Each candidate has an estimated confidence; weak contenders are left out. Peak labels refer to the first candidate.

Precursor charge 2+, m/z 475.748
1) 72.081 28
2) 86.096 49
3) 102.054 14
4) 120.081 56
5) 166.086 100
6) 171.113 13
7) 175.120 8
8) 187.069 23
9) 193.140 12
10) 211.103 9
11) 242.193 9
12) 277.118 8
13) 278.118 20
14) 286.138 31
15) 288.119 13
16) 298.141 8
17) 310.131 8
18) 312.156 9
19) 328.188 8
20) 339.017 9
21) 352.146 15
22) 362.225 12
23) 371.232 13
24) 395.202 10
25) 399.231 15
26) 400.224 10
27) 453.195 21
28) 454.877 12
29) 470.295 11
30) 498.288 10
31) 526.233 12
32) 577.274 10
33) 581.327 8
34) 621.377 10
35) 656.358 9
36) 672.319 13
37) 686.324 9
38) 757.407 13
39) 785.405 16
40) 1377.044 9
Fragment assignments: 166.086 y1 | 352.146 y3 | 453.195 y4 | 171.113 b2 | 286.138 b3 | 498.288 b5 | 656.358 b7 | 785.405 b8 | 277.118 y2-H2O | 581.327 b6-H2O | 470.295 a5 | 757.407 a8 | 187.069 int. AD | 288.119 int. TGE | 328.188 int. DIV | 72.081 immonium V | 86.096 immonium L/I | 102.054 immonium E | 120.081 immonium F
Peptide matches:
- VADIVTGEF (prob. 99%)
Formula: C43H67N9O15 | Share of listed intensity explained: 66% | Bonds covered: 6 of 8 | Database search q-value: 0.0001 | Protein: ABC transporter substrate-binding protein (HFX_1692, I3R588) | Organism: Haloferax mediterranei | Neutral mass: 949.481 Da

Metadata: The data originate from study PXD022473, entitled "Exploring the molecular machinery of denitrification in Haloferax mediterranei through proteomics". This sample is of Haloferax mediterranei ATCC 33500 origin. Experimental condition: strain: R-4 (ATCC 33500); material: membrane fraction (detergent micelles); genotype: wild type; treatment: anaerobic with 50 mM nitrate (denitrifying); time: 6 days anaerobic incubation; medium: 20% salt water with 0.5% yeast extract; extract: Triton X-100 solubilised membrane proteins; method: reversed-phase peptide LC, positive ESI QTOF, Auto MS/MS. The enzyme used for digestion was trypsin. Fragmented by CID.